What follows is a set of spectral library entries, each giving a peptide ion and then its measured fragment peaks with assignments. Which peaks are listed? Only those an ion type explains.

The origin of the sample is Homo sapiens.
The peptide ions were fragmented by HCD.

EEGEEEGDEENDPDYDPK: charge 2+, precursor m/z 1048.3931
129.103 ... 0.06 (y1-H2O)
187.071 ... 0.43 (int. EG)
226.154 ... 0.09 (y2-H2O)
241.082 ... 0.15 (b2-H2O)
244.166 ... 1.00 (y2)
259.093 ... 0.26 (b2)
298.104 ... 0.14 (b3-H2O)
316.114 ... 0.28 (b3)
359.194 ... 0.15 (y3)
427.147 ... 0.13 (b4-H2O)
445.159 ... 0.14 (b4)
491.181 ... 0.36 (int. DPDY)
522.258 ... 0.11 (y4)
734.337 ... 0.96 (y6)
963.407 ... 0.13 (y8)
1092.442 ... 0.09 (y9)
1393.538 ... 0.41 (y12)
1522.589 ... 0.10 (y13)
1523.581 ... 0.14 (y13 M+1)
Assignment confidence: firm